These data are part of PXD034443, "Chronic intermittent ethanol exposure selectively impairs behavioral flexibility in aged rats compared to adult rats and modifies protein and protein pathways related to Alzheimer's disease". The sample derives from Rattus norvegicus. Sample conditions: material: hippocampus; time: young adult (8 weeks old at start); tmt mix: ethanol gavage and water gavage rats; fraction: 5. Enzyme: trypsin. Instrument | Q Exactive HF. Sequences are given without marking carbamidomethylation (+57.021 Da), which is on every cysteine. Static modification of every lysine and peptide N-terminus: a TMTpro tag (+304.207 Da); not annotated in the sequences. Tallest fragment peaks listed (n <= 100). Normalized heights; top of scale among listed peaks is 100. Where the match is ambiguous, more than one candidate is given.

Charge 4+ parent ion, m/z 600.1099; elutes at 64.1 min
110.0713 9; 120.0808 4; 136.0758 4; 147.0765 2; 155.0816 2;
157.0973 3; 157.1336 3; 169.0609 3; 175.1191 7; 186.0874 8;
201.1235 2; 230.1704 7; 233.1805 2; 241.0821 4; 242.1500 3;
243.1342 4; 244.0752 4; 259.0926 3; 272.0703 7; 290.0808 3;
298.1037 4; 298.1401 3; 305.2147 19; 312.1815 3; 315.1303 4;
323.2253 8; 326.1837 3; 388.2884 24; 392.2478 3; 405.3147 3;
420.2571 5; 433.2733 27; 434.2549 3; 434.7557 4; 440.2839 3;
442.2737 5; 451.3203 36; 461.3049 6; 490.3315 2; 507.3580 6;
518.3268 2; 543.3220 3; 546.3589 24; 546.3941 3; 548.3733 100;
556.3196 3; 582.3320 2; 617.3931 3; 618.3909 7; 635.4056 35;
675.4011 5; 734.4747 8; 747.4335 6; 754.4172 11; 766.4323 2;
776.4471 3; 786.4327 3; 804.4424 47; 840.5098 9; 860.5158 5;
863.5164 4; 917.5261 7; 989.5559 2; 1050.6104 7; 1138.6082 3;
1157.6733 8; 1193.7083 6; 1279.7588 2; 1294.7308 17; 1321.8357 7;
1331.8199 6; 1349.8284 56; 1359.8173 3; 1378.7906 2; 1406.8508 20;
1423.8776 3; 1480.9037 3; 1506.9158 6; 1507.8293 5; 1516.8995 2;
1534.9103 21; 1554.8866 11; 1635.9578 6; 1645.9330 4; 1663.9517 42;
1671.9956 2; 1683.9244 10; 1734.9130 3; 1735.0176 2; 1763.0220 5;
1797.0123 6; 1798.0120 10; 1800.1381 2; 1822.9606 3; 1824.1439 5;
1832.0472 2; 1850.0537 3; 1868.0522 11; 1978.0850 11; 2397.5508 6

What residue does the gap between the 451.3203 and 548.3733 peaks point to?
Between the peaks lies a gap of 97.0530, matching proline (P), for which the residue mass is 97.0528.

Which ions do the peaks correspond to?
internal-GQ at 186.0874, internal-EE-H2O at 241.0821, internal-IE at 243.1342, internal-EE at 259.0926, cleaved tag at 305.2147, internal-GQE at 315.1303, b1 at 433.2733, y1 at 451.3203, internal-KG at 490.3315, b2 at 546.3589, internal-LK at 546.3941, y2 at 548.3733, y3-H2O at 617.3931, internal-KGQ at 618.3909, y3 at 635.4056, b3 at 675.4011, y4 at 734.4747, internal-KGQE at 747.4335, a4 at 776.4471, b4-H2O at 786.4327, b4 at 804.4424, y5 at 863.5164, b5 at 917.5261, a6 at 1321.8357, b6-H2O at 1331.8199, b6 at 1349.8284, b7 at 1406.8508, y8 at 1480.9037, a8 at 1506.9158, b8-H2O at 1516.8995, b8 at 1534.9103, a9 at 1635.9578, b9-H2O at 1645.9330, b9 at 1663.9517, a10 at 1735.0176, b10 at 1763.0220, b11-H2O at 1832.0472, b11 at 1850.0537

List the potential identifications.
- QIEELKGQEVSPK 99%

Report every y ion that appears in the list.
y1, y2, y3, y4, y5 and y8.